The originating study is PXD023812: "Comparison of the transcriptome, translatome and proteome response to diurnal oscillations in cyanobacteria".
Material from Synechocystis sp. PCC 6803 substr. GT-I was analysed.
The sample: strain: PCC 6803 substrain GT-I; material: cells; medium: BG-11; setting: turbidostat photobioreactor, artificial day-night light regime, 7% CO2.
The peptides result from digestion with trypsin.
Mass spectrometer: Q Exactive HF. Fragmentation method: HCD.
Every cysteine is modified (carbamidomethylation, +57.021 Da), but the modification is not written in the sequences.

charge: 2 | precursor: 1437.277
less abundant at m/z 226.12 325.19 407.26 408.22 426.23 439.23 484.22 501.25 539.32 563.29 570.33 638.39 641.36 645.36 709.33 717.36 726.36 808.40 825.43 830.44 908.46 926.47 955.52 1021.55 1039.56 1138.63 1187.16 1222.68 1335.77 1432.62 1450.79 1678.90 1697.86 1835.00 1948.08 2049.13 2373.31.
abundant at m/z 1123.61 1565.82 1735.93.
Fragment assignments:
y3 +LFK: 407.26
y4 +Y: 570.33
y5 +A: 641.36
y8 +SNL: 955.52
y10 +PA: 1123.61
y11 +V: 1222.68
y12 +L: 1335.77
y13 +D: 1450.79
y14 +N(deam): 1565.82
y15 +I: 1678.90
y16 +G: 1735.93
y17 +V: 1835.00
y18 +L: 1948.08
y19 +T: 2049.13
y22 +PQV: 2373.31
y22++: 1187.16
b5: 501.25
b7 +PQ: 726.36
b8 +V: 825.43
b9 +T: 926.47
b10 +L: 1039.56
b11 +V: 1138.63
b5-NH3: 484.22
b7-NH3: 709.33
b8-NH3: 808.40
b9-H2O: 908.46
b10-H2O: 1021.55
internal PQ: 226.12
internal PQV: 325.19
internal PQVT: 426.23
internal NPQV: 439.23
internal PQVTL: 539.32
internal PQVTLV: 638.39
Proposed peptide: IAMANPQVTLVGIN(deam)DLVPASNLAYLFK
Certainty: near certain
Mods: deamidation on N14 | Molecular formula: C132H213N31O38S | Protein: Glyceraldehyde-3-phosphate dehydrogenase 1 (gap1, P49433) | Measured neutral mass: 2872.539 Da